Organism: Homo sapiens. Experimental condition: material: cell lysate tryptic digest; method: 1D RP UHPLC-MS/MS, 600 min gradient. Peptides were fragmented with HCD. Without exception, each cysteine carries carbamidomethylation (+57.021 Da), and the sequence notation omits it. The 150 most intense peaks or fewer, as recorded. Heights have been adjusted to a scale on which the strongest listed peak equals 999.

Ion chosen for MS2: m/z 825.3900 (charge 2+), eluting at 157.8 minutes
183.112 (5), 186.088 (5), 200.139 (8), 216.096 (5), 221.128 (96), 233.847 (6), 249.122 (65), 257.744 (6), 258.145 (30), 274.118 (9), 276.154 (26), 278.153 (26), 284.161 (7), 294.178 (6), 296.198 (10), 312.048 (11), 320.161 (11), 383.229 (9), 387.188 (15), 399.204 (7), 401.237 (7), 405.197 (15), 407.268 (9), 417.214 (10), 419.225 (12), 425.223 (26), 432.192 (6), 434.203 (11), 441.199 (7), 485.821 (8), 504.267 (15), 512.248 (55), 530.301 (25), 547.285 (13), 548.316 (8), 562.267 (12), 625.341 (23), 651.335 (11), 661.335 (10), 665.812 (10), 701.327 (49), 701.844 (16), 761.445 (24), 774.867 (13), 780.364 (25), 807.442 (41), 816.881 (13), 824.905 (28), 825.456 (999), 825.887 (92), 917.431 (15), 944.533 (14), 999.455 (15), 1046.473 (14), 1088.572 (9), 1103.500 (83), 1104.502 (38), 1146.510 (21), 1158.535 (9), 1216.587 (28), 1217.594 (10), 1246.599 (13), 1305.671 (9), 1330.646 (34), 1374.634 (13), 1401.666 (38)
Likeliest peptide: TFANLGEHEFVEEK
Confidence in the match: 99%
Modified residues: none
Calculated monoisotopic mass: 1648.7733 Da
Error: -4.8 ppm
Intensity explained: 32%
Backbone bonds with an ion: 12 of 13
Species: Homo sapiens
Order not shown by the fragments: E13-K14
Assigned peaks: 276.15 y2+, 405.20 y3+, 504.27 y4+, 651.34 y5+, 780.36 y6+, 917.43 y7+, 1046.47 y8+, 1103.50 y9+, 1216.59 y10+, 1330.65 y11+, 665.81 y11++, 1401.67 y12+, 701.33 y12++, 774.87 y13++, 249.12 b2+, 320.16 b3+, 434.20 b4+, 547.29 b5+, 999.46 b9+, 1146.51 b10+, 1374.63 b12+, 258.15 y2-H2O+, 387.19 y3-H2O+, 221.13 a2+, 816.88 parent-NH3++, 186.09 internal AN, 1104.50 y9+ M+1, 1217.59 y10+ M+1